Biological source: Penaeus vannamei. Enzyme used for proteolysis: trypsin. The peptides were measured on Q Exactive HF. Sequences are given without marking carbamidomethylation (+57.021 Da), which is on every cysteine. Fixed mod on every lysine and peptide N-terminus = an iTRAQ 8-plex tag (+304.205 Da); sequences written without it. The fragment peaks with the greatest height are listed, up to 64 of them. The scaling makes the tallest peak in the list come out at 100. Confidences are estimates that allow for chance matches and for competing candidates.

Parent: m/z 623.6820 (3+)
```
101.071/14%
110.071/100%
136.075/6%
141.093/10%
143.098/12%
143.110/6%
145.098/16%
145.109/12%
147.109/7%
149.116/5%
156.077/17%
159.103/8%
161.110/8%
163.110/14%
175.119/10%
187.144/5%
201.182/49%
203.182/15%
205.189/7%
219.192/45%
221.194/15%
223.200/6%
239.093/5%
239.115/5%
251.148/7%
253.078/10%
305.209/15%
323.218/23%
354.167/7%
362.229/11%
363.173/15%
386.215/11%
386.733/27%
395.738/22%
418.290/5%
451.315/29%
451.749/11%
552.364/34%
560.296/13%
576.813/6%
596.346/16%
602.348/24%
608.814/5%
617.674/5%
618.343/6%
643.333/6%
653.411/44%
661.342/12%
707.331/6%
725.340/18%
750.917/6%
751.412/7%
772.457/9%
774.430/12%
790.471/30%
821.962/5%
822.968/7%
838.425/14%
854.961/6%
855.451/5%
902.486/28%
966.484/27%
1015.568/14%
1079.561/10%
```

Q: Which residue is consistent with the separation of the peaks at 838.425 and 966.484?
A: Difference 128.059, in line with glutamine (Q) (residue mass 128.059).

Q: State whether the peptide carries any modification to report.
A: Yes, modified as follows: oxidation on M2.

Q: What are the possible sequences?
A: GM[Oxidation]DTIQIHTTK - 99%

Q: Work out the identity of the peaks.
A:
ion	m/z
immonium H	110.071
y3	653.411
y2	552.364
y4	790.471
y1	451.315
b6-CH4SO	902.486
y4-H2O++	386.733
b6	966.484
precursor-CH4SO+++	602.348
y4++	395.738
b4	725.340
intact tag	305.209
b7-CH4SO	1015.568
immonium Q	101.071
b5	838.425
b3-CH4SO	560.296
b5-CH4SO	774.430
b4-CH4SO	661.342
b1	362.229
b7	1079.561
y4-H2O	772.457
internal IH	251.148
b4-H2O	707.331
precursor-H2O+++	617.674
internal HT	239.115
b8++	608.814